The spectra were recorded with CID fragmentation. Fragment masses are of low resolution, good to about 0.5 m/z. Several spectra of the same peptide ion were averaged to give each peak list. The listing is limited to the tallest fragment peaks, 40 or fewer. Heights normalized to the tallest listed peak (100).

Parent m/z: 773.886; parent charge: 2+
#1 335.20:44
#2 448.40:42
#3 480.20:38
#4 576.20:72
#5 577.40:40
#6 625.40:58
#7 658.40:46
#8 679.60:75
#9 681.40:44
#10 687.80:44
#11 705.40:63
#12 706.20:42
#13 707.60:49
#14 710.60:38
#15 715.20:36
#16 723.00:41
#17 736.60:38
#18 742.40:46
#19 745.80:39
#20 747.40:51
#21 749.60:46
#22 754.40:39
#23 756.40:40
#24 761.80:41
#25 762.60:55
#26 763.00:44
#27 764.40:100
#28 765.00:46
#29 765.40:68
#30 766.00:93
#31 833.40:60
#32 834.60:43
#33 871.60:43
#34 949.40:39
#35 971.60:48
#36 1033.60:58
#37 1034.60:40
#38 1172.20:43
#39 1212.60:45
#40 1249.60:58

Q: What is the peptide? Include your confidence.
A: NALSQSLQEQLC[+57.0215]R
ID confidence: 0.99
Close rivals: none

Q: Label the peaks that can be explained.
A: 335.20 y2; 448.40 y3; 576.20 y4; 681.40 y11++; 705.40 y5; 765.00 precursor-H2O++; 833.40 y6; 971.60 b9; 1033.60 y8; 1034.60 y8 13C; 1212.60 b11

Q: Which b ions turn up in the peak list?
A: b9 and b11.